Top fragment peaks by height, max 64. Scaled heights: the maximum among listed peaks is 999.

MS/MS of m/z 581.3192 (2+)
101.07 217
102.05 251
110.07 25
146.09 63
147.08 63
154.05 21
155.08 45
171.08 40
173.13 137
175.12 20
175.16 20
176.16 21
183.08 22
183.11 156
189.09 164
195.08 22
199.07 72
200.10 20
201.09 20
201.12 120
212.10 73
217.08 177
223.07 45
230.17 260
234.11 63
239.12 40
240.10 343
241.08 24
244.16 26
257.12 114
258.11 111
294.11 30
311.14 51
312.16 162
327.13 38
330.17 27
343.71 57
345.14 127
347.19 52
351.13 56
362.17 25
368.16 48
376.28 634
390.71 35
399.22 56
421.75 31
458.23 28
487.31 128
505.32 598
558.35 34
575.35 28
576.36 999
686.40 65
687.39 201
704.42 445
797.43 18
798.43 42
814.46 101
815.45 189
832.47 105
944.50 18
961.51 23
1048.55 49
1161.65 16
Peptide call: ISEQQAEK(+229.16) [firm]
PTMs: a TMT 6/10/11-plex tag on K8 | Cleavages seen: 7 of 7 | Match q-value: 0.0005 | Protein match: Mitochondrial adenyl nucleotide antiporter SLC25A25 (Slc25a25, A2ASZ8) | Position in protein: 114-121 | Species: Mus musculus | Neutral mass: 1160.624 Da | Order not shown by the fragments: none
Ion assignments:
101.07 217 imm(Q)
102.05 251 imm(E)
110.07 25 n/a
146.09 63 n/a
147.08 63 n/a
154.05 21 n/a
155.08 45 n/a
171.08 40 n/a
173.13 137 a2
175.12 20 n/a
175.16 20 n/a
176.16 21 n/a
183.08 22 AE-H2O internal
183.11 156 b2-H2O
189.09 164 SE-CO internal
195.08 22 n/a
199.07 72 SE-H2O internal
200.10 20 QA internal
201.09 20 AE internal
201.12 120 b2
212.10 73 n/a
217.08 177 SE internal
223.07 45 n/a
230.17 260 cleaved tag
234.11 63 n/a
239.12 40 n/a
240.10 343 EQ-H2O internal
241.08 24 n/a
244.16 26 n/a
257.12 114 QQ internal
258.11 111 EQ internal
294.11 30 n/a
311.14 51 n/a
312.16 162 b3-H2O
327.13 38 SEQ-H2O internal
330.17 27 b3
343.71 57 y4-H2O++
345.14 127 SEQ internal
347.19 52 n/a
351.13 56 n/a
362.17 25 n/a
368.16 48 n/a
376.28 634 y1
390.71 35 n/a
399.22 56 n/a
421.75 31 n/a
458.23 28 b4
487.31 128 y2-H2O
505.32 598 y2
558.35 34 y3-H2O
575.35 28 n/a
576.36 999 y3
686.40 65 y4-H2O
687.39 201 y4-NH3
704.42 445 y4
797.43 18 n/a
798.43 42 n/a
814.46 101 y5-H2O
815.45 189 y5-NH3
832.47 105 y5
944.50 18 y6-NH3
961.51 23 y6
1048.55 49 y7
1161.65 16 n/a

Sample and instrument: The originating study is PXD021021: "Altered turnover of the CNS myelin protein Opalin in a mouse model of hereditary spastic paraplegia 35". Organism(s): Mus musculus. The study asks how loss of fatty acid 2-hydroxylase (FA2H), the cause of spastic paraplegia 35, changes the protein make-up of central nervous system myelin. Brain myelin from wild-type and FA2H knockout mice aged 6, 13 and 17 months was compared by TMT-labelled quantitative proteomics. Recorded for this sample: material: brain myelin; mixed conditions: wild type and FA2H knockout at 6, 13 and 17 months. Digestion: trypsin. The instrument used was LTQ Orbitrap Velos. Fragment peaks have been charge-reduced to 1+ wherever their charge could be determined.